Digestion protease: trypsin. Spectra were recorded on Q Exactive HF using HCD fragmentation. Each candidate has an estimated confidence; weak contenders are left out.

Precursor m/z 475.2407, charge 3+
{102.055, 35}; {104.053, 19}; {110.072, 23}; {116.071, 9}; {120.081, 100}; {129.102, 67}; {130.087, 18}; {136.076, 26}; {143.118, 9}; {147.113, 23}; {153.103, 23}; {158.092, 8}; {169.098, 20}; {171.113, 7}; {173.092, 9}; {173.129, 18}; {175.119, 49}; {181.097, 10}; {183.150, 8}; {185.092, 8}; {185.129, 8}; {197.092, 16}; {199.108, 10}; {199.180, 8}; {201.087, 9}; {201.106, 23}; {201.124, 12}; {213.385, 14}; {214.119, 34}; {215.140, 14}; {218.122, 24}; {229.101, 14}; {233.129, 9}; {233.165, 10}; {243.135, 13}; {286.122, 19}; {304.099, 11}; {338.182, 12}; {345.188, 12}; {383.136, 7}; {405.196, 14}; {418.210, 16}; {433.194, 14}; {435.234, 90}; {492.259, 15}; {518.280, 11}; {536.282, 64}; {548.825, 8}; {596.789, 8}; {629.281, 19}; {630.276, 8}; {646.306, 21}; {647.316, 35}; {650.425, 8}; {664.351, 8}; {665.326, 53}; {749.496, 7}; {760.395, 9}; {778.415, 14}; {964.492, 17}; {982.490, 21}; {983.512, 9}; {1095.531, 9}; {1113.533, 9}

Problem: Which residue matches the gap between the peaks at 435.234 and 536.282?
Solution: Delta = 101.048; match: threonine (T) (residue mass 101.048).

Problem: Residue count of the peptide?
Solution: Residues: 12.

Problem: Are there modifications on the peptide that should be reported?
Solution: No, there is none to report.

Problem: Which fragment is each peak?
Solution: 175.119 (y1) | 338.182 (y2) | 435.234 (y3) | 218.122 (y3(2+)) | 536.282 (y4) | 665.326 (y5) | 778.415 (y6) | 982.490 (y8) | 1113.533 (y9) | 214.119 (b2) | 646.306 (b6) | 158.092 (y1-NH3) | 418.210 (y3-NH3) | 647.316 (y5-H2O) | 760.395 (y6-H2O) | 964.492 (y8-H2O) | 1095.531 (y9-H2O) | 596.789 (y10-H2O(2+)) | 197.092 (b2-NH3) | 629.281 (b6-NH3) | 171.113 (int TP-CO) | 181.097 (int TP-H2O) | 199.108 (int TP) | 201.106 (int PM-CO) | 215.140 (int LE-CO) | 229.101 (int PM) | 243.135 (int LE) | 286.122 (int PMG) | 102.055 (immonium E) | 104.053 (immonium M) | 120.081 (immonium F) | 136.076 (immonium Y)

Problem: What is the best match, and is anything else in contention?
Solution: VNPMGFLETPYR
Confidence in the match: almost certain, 99%

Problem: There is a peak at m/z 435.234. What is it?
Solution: m/z 435.234, ion y3, the last 3 residues (PYR), charge 1+.

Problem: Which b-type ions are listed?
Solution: b2 and b6.